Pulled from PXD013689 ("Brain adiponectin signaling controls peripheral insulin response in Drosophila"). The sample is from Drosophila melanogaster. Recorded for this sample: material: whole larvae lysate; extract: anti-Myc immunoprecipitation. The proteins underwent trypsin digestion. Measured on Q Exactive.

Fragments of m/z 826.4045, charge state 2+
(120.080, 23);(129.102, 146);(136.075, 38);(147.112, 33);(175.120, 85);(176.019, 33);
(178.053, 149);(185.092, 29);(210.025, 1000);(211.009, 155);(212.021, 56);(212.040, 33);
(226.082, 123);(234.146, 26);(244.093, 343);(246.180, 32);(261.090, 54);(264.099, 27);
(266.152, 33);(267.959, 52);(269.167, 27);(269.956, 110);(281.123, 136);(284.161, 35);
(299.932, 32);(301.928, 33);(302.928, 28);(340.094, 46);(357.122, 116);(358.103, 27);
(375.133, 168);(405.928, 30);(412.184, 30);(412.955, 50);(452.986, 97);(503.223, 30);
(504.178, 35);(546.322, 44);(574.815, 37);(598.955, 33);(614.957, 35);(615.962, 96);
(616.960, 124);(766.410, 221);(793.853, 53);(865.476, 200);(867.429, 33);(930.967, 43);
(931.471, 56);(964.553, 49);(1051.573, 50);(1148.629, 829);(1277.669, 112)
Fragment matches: y1-H2O (129.102) | imm Y (136.075) | y1 (147.112) | PS internal (185.092) | b2-H2O (226.082) | b2 (244.093) | y2 (246.180) | ME internal (261.090) | PSV-H2O internal (266.152) | PSV internal (284.161) | b3-H2O (357.122) | b3-NH3 (358.103) | b3 (375.133) | b4 (504.178) | y5 (546.322) | y11 2+ (574.815) | y7 (766.410) | y8 (865.476) | y9 (964.553) | y10 (1051.573) | y11 (1148.629) | y12 (1277.669)
Candidates:
- ENMEPSVVGYNSVVK, 99%
Mods: none | Monoisotopic mass: 1650.7923 Da | Mass error: +1.3 ppm | Cleavages seen: 10 of 14 | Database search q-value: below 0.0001 | Neutral mass: 1650.794 Da | Order not fixed by the main ion series: E1-N2, G9-Y10, N11-V13